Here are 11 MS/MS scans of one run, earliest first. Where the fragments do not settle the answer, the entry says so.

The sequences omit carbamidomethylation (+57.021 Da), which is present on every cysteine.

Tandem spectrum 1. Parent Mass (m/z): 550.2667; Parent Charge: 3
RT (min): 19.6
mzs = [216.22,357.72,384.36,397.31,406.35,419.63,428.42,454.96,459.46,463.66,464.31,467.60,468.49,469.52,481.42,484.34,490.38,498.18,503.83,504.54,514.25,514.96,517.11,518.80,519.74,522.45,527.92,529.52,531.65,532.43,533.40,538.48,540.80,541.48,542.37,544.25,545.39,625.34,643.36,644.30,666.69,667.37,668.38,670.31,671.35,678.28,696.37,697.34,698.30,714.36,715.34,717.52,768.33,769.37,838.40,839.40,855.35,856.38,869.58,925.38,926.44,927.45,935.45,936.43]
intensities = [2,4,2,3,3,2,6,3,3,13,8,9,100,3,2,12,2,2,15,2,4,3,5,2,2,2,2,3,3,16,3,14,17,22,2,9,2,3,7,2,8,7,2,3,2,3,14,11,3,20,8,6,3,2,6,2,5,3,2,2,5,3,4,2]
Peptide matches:
#1 NTTPTGAAPPAGM[Oxidation]TSTR isolated at M+2, 90%
Molecular formula: C66H111N21O26S
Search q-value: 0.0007
Protein: Microtubule-associated protein 4 (Map4, P27546)
Taxon: Mus musculus
Precursor neutral mass: 1647.778 Da (M+2 peak)
Order not shown by the fragments: N1-T2, T3-G6, P9-M13, T14-R17
Peak annotations: b8 714.36, b8-H2O 696.37, y11++ 538.48, y9++ 467.60, y4 464.31, b8 iso1 715.34, b7 643.36, b7-H2O 625.34, b2 216.22, b7 iso1 644.30

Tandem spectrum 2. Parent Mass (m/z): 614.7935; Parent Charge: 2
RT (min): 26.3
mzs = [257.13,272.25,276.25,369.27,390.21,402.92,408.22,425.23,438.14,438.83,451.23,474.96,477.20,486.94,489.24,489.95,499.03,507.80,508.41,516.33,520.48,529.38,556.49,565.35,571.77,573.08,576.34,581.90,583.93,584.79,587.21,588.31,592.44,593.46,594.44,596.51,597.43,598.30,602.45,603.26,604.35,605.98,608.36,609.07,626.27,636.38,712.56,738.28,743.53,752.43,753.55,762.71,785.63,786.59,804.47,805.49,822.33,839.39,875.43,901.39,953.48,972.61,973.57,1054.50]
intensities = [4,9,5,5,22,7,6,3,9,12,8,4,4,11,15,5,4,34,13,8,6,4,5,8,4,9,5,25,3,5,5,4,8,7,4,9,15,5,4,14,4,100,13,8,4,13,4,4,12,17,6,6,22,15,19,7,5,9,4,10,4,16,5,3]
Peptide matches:
#1 FQNTNHPNTR, 98%
Molecular formula: C51H77N19O17
Precursor error: -1.7 ppm
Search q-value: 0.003
Protein: Coagulation factor VIII (F8, Q06194)
Taxon: Mus musculus
Precursor neutral mass: 1227.572 Da
Order not shown by the fragments: F1-T4, N5-T9
Peak annotations: p-H2O++ 605.98, y3 or b3 390.21, y7 or b7 839.39, b5-H2O 587.21, y6 738.28, b9 1054.50

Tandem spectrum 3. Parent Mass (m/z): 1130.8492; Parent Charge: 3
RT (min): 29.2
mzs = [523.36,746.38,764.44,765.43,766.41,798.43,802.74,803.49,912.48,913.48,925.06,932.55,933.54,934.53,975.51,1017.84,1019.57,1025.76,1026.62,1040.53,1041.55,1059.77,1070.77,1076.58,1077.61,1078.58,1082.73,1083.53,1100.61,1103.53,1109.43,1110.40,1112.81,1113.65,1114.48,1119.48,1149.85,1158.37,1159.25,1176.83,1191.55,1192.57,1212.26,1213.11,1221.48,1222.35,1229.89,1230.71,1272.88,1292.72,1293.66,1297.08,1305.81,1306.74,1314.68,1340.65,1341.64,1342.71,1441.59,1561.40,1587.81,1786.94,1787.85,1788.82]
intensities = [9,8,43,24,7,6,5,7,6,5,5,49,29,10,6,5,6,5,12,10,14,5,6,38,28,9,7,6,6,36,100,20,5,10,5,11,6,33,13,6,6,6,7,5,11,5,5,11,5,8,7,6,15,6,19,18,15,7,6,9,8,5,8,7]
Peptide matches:
#1 NRPETSLNQSNVTTEDM[Oxidation]YTN[Deamidated]GSPAPGSPAHAK isolated at M+2, 90%
Molecular formula: C139H218N42O55S
Protein: 55 kDa erythrocyte membrane protein (Mpp1, P70290)
Taxon: Mus musculus
Precursor neutral mass: 3389.526 Da (M+2 peak)
Order not shown by the fragments: N1-L7, S10-V12, T14-D16, M17-Y18, P23-A24, P25-S27, P28-K32
Peak annotations: y10 932.55, y8 764.44, y12 1076.58, y10 iso1 933.54, y12 iso1 1077.61, y8 iso1 765.43, b12 1340.65, b12 iso1 1341.64, b9 1040.53, y5 523.36, y8-H2O 746.38, y14 1292.72, y14 iso1 1293.66, b8 912.48, y13 1191.55, b13 1441.59, y11 1019.57, b7 798.43, b16 1786.94, b8 iso1 913.48

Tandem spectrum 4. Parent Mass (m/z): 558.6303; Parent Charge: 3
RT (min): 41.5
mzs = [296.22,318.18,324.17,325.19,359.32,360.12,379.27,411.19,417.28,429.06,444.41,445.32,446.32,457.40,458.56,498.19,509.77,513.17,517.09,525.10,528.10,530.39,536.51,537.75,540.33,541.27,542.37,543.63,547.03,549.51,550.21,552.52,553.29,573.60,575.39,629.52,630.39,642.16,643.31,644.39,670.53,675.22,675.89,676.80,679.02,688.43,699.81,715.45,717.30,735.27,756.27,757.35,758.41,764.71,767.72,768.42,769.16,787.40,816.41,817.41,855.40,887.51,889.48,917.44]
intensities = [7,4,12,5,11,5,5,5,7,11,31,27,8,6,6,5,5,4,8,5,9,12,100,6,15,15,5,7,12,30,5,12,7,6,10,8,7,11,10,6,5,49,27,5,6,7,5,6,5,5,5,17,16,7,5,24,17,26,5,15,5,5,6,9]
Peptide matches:
#1 VKDTEDVPM[Oxidation]ILVGNK, 90%
Molecular formula: C72H124N18O25S
Precursor error: -0.9 ppm
Precursor neutral mass: 1672.869 Da
Order not shown by the fragments: V1-D6, P8-I10, G13-K15
Peak annotations: y8++ or b4 444.41, b7 787.40, y5 530.39, b11++ 629.52, y4 417.28, b6 688.43, b12++ 679.02, y8 887.51, y3 318.18

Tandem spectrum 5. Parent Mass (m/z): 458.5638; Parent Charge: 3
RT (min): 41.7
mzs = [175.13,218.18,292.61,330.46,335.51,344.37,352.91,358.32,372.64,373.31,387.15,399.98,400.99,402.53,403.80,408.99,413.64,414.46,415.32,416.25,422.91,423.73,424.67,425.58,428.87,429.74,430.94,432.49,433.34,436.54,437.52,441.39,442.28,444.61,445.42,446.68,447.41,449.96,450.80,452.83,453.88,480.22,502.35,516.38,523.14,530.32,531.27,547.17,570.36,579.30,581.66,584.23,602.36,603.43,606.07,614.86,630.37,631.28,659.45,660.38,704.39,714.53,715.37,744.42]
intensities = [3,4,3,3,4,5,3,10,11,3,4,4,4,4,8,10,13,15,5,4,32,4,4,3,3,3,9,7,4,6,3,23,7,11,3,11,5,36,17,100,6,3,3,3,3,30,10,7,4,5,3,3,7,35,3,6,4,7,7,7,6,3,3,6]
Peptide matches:
#1 EHWM[Oxidation]LEAQLAK isolated at M+2, 80%
Precursor neutral mass: 1372.670 Da (M+2 peak)
Peak annotations: y5 530.32, y4-H2O 441.39, y5 iso1 531.27, y6 659.45, y2 218.18

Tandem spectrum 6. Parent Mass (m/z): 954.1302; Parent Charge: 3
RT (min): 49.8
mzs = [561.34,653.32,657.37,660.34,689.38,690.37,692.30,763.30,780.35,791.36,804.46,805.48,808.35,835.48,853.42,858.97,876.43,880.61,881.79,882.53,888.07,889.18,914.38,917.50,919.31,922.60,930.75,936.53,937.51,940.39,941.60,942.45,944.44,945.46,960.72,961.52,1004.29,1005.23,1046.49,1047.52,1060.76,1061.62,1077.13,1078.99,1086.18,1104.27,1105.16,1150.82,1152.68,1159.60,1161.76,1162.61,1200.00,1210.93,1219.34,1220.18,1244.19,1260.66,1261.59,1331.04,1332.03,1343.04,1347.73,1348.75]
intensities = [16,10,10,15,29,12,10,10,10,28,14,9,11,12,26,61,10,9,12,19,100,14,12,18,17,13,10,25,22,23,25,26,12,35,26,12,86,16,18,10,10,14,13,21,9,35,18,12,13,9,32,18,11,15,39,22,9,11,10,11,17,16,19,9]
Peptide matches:
#1 VVSHDDSLSPSSSTLSTLELDAAEKDR isolated at M+1, 99%
Molecular formula: C118H195N33O49
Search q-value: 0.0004
Protein: Myocardin-related transcription factor B (Mrtfb, P59759)
Taxon: Mus musculus
Precursor neutral mass: 2859.369 Da (M+1 peak)
Order not shown by the fragments: P10-L15, A22-R27
Peak annotations: y25+++ 888.07, y19++ 1004.29, y24+++ 858.97, y23++ 1219.34, y21++ 1104.27, y22++ 1161.76, y6 689.38, b8 853.42, y18++ 960.72, b9 940.39, y12 1347.73, y8 917.50, y9 1046.49, y7 804.46, y6 iso1 690.37, y11 1260.66, y20++ 1060.76, b6 653.32, y9 iso1 1047.52, y11 iso1 1261.59, y10 1159.60, y12 iso1 1348.75, b21++ 1086.18

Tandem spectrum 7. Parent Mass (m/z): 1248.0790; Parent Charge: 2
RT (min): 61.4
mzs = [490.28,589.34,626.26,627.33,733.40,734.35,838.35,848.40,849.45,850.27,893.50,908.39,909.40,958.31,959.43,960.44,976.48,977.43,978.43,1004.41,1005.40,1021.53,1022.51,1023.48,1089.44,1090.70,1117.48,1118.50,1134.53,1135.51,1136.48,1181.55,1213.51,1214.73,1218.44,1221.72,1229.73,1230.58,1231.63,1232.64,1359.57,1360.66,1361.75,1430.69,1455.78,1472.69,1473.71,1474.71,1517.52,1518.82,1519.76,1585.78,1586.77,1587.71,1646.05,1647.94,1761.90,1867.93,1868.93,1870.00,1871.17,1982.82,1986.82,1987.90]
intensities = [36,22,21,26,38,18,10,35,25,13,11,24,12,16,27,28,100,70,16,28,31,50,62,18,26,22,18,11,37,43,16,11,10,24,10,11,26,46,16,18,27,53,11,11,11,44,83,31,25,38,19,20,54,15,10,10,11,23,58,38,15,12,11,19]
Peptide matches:
#1 AYM[Oxidation]QN[Deamidated]PNAIILCIQDGSVDAER, 50%
#2 AYM[Oxidation]QNPN[Deamidated]AIILCIQDGSVDAER, 20%
#3 AYM[Oxidation]Q[Deamidated]NPNAIILCIQDGSVDAER, 15%
The doubt is over which residue is modified.
Precursor neutral mass: 2494.143 Da
Peak annotations (best match): y9 976.48, y9 iso1 977.43, y7 733.40, y4 490.28, y8 848.40, y9-NH3 959.43, b11-NH3 1229.73, y10 1089.44, y8 iso1 849.45, y5 589.34, b18-H2O 1987.90, y7 iso1 734.35, y11-NH3 1232.64, b14 1647.94

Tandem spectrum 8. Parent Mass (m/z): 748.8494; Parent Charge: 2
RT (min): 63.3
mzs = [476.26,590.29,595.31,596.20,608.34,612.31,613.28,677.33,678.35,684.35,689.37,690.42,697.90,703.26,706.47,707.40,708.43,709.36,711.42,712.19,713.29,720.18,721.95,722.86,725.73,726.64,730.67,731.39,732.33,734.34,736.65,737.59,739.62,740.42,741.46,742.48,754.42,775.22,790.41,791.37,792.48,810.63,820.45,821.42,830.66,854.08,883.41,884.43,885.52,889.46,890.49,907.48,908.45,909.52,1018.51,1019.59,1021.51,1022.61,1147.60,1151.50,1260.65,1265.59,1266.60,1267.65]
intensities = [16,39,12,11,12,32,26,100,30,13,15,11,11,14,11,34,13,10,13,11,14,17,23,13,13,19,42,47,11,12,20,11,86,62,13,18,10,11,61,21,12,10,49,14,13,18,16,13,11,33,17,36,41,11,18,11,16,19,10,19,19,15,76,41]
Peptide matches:
#1 SM[Oxidation]LEEVISNWDR isolated at M+2, 99%
Molecular formula: C63H99N17O23S
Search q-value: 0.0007
Protein: Nesprin-1 (Syne1, Q6ZWR6)
Taxon: Mus musculus
Precursor neutral mass: 1495.684 Da (M+2 peak)
Order not shown by the fragments: S1-M2, W10-R12
Peak annotations: y5 677.33, y6 790.41, y4 590.29, y7 889.46, y5 iso1 678.35, y6 iso1 791.37, y10 1260.65, y8 1018.51, y7 iso1 890.49, y3 476.26, y9 1147.60

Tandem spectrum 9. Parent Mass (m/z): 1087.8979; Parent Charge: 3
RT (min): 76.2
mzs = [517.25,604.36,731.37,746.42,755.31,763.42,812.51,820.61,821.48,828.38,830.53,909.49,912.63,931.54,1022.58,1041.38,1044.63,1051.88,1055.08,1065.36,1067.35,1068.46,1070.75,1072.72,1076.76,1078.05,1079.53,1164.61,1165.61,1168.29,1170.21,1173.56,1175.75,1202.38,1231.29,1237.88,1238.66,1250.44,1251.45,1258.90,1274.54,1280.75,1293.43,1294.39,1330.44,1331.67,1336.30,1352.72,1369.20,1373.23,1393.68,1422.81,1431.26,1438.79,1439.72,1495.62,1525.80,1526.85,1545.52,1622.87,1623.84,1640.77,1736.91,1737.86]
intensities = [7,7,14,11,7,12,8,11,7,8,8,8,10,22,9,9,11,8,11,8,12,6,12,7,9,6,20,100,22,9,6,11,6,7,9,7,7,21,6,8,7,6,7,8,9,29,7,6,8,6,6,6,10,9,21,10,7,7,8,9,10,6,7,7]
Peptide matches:
#1 TVAIPSGESQINQIALNPTGTFLYAASGN[Deamidated]AVR, 85%
Molecular formula: C143H229N39O48
Precursor error: +1.3 ppm
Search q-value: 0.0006
Protein: Kinesin-like protein KIF21A (Kif21a, Q9QXL2)
Taxon: Mus musculus
Precursor neutral mass: 3260.672 Da
Order not shown by the fragments: T1-A3, I4-E8, S9-I14, A15-L16, P18-F22, G28-R32
Peak annotations: y15++ 763.42, y16++ 820.61, y8 746.42, y29++ 1495.62, y18++ 912.63, b16 iso1 1623.84, y10 1022.58, b23-H2O++ 1168.29, b16 1622.87, b14 1438.79, b25++ 1294.39, y9 909.49, b24++ 1258.90, y15 1525.80, b17 1736.91, y15 iso1 1526.85, b8 755.31, y5 517.25, b17 iso1 1737.86, y6 604.36, b27++ 1373.23

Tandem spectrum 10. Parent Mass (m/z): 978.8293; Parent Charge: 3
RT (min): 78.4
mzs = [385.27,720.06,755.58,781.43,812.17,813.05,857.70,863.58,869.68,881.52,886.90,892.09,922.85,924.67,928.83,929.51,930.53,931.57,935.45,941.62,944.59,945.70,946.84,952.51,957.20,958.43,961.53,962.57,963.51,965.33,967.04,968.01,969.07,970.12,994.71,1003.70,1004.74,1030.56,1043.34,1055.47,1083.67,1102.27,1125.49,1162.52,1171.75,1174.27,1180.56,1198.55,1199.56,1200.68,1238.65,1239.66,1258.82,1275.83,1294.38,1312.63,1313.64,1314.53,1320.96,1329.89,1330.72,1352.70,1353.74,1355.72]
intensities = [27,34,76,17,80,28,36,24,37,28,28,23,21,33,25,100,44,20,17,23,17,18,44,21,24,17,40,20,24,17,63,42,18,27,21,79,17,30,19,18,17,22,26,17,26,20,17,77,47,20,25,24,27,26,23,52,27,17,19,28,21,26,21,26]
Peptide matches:
#1 TVAIPSGESQINQIALNPTGTFLYAASGN, 60%
Precursor neutral mass: 2933.466 Da
Peak annotations: b16++ 812.17, y12 1198.55, b15++ 755.58, y13 1312.63, y12 iso1 1199.56, b14++ 720.06, b26++ 1329.89, b4 385.27, y13 iso1 1313.64, b24++ 1258.82, b25++ 1294.38, b10-H2O 952.51, b12-NH3 or y12-H2O 1180.56, b11 1083.67

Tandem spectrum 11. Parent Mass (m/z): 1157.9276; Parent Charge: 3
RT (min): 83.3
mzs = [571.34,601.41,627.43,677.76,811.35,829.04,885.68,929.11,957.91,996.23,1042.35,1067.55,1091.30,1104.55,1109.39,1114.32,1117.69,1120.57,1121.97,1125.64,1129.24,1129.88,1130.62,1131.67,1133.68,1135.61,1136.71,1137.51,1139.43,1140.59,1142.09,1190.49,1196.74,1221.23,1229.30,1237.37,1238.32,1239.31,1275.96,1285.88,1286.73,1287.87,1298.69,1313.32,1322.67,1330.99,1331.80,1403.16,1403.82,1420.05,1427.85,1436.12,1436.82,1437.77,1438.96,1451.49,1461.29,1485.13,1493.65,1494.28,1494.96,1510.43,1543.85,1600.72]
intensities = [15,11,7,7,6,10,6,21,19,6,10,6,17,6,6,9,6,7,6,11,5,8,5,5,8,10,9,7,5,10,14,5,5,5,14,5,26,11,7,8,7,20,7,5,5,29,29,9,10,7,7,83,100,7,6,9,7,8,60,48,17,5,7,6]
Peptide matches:
#1 LSADVDPLSVQM[Oxidation]DLLSLSSQTPSLNRDPIWR isolated at M+2, 70%
#2 LSADVDPLSVQ[Deamidated]M[Oxidation]DLLSLSSQTPSLNRDPIWR isolated at M+1, 10%
#3 LSADVDPLSVQM[Oxidation]DLLSLSSQ[Deamidated]TPSLNRDPIWR isolated at M+1, 5%
The 1 Da shift has two readings: isotope or deamidation.
Protein: Prickle-like protein 2 (Prickle2, Q80Y24)
Taxon: Mus musculus
Precursor neutral mass: 3470.761 Da (M+2 peak)
Peak annotations (best match): y16++ 929.11, y4 571.34, b6 601.41, b11 1125.64, y18++ 1042.35, y14++ 829.04, y10++ 627.43, b21++ 1109.39, b8 811.35, y15++ 885.68, y21++ 1237.37

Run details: The sample material stems from Mus musculus. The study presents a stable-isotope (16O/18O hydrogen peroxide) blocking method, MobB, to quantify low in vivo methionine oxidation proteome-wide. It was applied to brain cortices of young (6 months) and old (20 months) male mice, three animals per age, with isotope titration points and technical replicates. Experimental condition: strain: C57BL/6; material: brain cortex. Proteins were digested with trypsin. Instrument: Orbitrap Fusion Lumos; fragmentation: CID. Fragment m/z values are accurate only to about 0.5.